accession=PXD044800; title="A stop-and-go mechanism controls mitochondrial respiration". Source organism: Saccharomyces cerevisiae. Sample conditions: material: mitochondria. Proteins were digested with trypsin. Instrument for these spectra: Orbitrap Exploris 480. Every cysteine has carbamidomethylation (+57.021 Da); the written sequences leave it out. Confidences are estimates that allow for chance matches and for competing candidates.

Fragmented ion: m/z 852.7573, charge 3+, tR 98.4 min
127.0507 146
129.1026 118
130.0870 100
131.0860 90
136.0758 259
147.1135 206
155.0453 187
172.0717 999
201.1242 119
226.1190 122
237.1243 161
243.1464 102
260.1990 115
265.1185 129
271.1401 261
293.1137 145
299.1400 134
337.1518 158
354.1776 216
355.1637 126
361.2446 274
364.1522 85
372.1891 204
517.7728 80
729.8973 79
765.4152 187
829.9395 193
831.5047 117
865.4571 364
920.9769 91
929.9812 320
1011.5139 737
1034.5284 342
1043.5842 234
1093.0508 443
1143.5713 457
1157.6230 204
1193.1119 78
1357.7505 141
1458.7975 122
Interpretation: GNVTYYEAEATSINPDRNTVTIK [99%]
Modifications: none; Error: -0.1 ppm; Share of listed intensity explained: 88%; Bond coverage: 16 of 22; From protein: Rotenone-insensitive NADH-ubiquinone oxidoreductase, mitochondrial (NDI1, P32340); Position in protein: 120-142; Order not fixed by the main ion series: G1-N2, S12-I13, P15-D16, R17-V20
Ions assigned: 147.1135 is y1, 260.1990 is y2, 361.2446 is y3, 831.5047 is y7, 1043.5842 is y9, 1157.6230 is y10, 1357.7505 is y12, 1458.7975 is y13, 729.8973 is y13²⁺, 765.4152 is y14²⁺, 829.9395 is y15²⁺, 865.4571 is y16²⁺, 929.9812 is y17²⁺, 1011.5139 is y18²⁺, 1093.0508 is y19²⁺, 1143.5713 is y20²⁺, 1193.1119 is y21²⁺, 172.0717 is b2, 271.1401 is b3, 372.1891 is b4, 129.1026 is y1-H2O, 130.0870 is y1-NH3, 920.9769 is y17-H2O²⁺, 155.0453 is b2-NH3, 354.1776 is b4-H2O, 355.1637 is b4-NH3, 243.1464 is a3, 201.1242 is internal-VT, 237.1243 is internal-TY-CO, 265.1185 is internal-TY, 293.1137 is internal-YE, 364.1522 is internal-YEA, 136.0758 is Imm-Y